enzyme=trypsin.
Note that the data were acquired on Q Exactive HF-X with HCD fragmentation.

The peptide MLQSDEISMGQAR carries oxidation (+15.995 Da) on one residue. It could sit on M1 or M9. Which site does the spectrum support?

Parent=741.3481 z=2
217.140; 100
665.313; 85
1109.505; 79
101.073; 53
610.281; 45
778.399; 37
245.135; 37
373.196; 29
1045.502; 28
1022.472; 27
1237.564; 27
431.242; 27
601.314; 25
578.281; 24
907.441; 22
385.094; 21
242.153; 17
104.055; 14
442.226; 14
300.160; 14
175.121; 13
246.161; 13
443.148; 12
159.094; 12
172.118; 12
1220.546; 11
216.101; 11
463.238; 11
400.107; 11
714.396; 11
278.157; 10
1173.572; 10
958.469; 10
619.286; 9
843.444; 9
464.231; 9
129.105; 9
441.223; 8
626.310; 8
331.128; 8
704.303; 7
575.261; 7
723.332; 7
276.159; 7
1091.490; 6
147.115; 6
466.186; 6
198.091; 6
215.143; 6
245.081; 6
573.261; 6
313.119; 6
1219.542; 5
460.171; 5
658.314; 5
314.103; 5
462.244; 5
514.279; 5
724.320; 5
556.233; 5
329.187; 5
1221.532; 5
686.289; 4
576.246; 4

M9 is the modified position, so the peptide reads MLQSDEISM[Oxidation]GQAR. Looking at y6 at 665.313, y7 at 778.399 and y10 at 1109.505, the match is with M9, not with M1.

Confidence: secure, 99%
Peak annotations:
101.073 immonium Q
104.055 immonium M
175.121 y1
198.091 internal QS-H2O
216.101 internal QS
217.140 a2
242.153 internal LQ
245.081 internal DE
245.135 b2
246.161 y2
313.119 internal QSD-H2O
329.187 internal LQS
331.128 internal QSD
373.196 b3
431.242 y4
460.171 internal QSDE
514.279 y5-CH4SO
575.261 b5
578.281 y5
601.314 y6-CH4SO
610.281 y11-H2O^2+
619.286 y11^2+
665.313 y6
686.289 b6-H2O
704.303 b6
714.396 y7-CH4SO
778.399 y7
843.444 y8-CH4SO
907.441 y8
958.469 y9-CH4SO
1022.472 y9
1045.502 y10-CH4SO
1091.490 y10-H2O
1109.505 y10
1173.572 y11-CH4SO
1220.546 y11-NH3
1237.564 y11